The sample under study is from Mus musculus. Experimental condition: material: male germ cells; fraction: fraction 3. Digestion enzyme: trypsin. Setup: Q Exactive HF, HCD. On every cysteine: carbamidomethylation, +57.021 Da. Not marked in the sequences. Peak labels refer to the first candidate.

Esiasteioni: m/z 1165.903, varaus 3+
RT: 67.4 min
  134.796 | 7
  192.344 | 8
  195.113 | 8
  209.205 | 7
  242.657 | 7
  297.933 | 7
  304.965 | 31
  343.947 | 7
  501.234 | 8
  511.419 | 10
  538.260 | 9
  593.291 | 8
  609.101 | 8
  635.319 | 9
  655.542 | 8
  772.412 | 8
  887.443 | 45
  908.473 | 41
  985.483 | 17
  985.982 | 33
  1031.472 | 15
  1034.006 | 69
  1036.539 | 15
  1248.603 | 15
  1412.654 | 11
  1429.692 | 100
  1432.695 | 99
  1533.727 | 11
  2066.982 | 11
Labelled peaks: 195.113 = PP internal; 538.260 = PPNQT internal; 593.291 = b11++; 772.412 = b7+; 887.443 = b8+; 908.473 = y8+; 985.483 = y18++; 985.982 = y18++ 13C; 1034.006 = y19++; 1036.539 = y9+; 1248.603 = y11+; 1412.654 = b13-NH3+; 1429.692 = b13+; 1432.695 = y13+; 1533.727 = y14+; 2066.982 = y19+
Best match: AKDKESLDPSNLMPPPNQTPSPDQPFTLSTSR
ID confidence: strong
Monoisotopic mass: 3494.6988 Da; Explained intensity: 79%; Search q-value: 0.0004; From protein: Holocytochrome c-type synthase (Hccs, P53702); Protein positions: 77-108; Neutral mass: 3494.687 Da